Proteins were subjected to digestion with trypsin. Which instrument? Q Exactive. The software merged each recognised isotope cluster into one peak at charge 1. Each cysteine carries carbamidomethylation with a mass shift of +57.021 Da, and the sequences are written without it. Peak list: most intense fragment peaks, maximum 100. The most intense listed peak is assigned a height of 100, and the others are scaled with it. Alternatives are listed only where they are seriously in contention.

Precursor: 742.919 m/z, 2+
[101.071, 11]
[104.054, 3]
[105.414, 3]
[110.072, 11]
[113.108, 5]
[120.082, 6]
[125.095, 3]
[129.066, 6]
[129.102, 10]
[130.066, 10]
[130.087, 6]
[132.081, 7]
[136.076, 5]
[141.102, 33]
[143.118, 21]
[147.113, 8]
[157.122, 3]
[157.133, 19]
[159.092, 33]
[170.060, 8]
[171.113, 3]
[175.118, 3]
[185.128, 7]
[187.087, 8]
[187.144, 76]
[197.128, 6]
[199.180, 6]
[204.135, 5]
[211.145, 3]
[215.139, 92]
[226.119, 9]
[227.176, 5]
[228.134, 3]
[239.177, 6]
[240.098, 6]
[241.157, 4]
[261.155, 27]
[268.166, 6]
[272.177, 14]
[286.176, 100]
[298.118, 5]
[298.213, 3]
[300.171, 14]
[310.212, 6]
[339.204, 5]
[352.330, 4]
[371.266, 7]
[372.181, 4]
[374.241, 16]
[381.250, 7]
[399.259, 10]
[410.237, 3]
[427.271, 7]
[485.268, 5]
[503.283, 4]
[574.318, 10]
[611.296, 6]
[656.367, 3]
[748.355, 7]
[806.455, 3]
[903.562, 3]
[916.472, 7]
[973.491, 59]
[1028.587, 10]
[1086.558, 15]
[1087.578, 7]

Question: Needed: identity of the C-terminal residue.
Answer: Residue: lysine (K).

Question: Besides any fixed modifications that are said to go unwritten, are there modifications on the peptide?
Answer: None to report.

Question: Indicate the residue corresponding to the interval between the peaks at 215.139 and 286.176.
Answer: The residue matching the gap of 71.037 is alanine (A), residue mass 71.037.

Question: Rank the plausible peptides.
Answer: TLAILGDNLAEIGGK
Probability: 99%
Lower-ranked matches: n/a

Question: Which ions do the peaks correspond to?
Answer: 129.102 (y1-H2O), 130.087 (y1-NH3), 143.118 (internal LG-CO), 147.113 (y1), 157.133 (internal LA-CO), 171.113 (internal LG), 185.128 (internal LA), 187.144 (a2), 197.128 (b2-H2O), 199.180 (internal IL-CO), 204.135 (y2), 215.139 (b2), 227.176 (internal IL), 228.134 (internal NL), 261.155 (y3), 268.166 (b3-H2O), 286.176 (b3), 298.213 (internal LAI), 371.266 (a4), 374.241 (y4), 381.250 (b4-H2O), 399.259 (b4), 485.268 (y5-H2O), 503.283 (y5), 574.318 (y6), 916.472 (y9), 973.491 (y10)

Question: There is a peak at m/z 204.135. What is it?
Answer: Identity of m/z 204.135: y2 - the last 2 residues (GK), charge 1+.

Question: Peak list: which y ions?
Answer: y1, y2, y3, y4, y5, y6, y9 and y10.